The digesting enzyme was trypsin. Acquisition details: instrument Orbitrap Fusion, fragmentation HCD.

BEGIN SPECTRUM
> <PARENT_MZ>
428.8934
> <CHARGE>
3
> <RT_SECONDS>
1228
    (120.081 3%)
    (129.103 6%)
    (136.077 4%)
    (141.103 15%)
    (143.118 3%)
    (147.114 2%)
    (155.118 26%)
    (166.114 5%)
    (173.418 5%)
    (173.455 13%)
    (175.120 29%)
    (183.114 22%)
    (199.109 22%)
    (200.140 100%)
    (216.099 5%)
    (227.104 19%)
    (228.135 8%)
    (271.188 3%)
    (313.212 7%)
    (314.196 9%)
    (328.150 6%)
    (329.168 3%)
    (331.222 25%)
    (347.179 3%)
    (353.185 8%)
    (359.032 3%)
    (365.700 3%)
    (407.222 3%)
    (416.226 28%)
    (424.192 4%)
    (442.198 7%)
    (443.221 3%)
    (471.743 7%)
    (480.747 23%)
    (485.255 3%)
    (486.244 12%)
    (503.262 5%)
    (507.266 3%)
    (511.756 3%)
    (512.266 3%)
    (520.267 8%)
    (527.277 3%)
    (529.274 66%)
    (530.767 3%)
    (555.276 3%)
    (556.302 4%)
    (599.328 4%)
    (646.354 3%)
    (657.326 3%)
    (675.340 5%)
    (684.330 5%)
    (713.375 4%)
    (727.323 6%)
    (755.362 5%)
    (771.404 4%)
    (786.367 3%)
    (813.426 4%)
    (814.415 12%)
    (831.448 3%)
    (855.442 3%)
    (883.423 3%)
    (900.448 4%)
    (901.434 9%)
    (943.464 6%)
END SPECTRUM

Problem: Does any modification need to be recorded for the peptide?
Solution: No modifications to list.

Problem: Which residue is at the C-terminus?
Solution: Arginine (R)

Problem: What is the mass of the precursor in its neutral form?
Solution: It comes to 1283.658 Da, via (m/z − 1.00728) × 3.

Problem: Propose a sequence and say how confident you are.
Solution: NIPETNIGDRR [0.99]

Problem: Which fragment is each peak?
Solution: 200.140 a(2), 529.274 y(9)++, 175.120 y(1), 416.226 y(7)++, 331.222 y(2), 480.747 y(8)++, 199.109 int(PE-CO), 227.104 int(PE), 486.244 y(4)-NH3, 814.415 y(7)-NH3, 314.196 y(2)-NH3, 353.185 y(9)+++, 520.267 y(9)-H2O++, 228.135 b(2), 313.212 y(2)-H2O, 471.743 y(8)-H2O++, 943.464 y(8)-NH3, 328.150 int(PET), 166.114 y(2)++, 216.099 int(TN), 503.262 y(4), 713.375 y(6)-NH3, 599.328 y(5)-NH3, 813.426 y(7)-H2O, 555.276 b(5), 831.448 y(7), 485.255 y(4)-H2O, 365.700 y(6)++, 407.222 y(7)-H2O++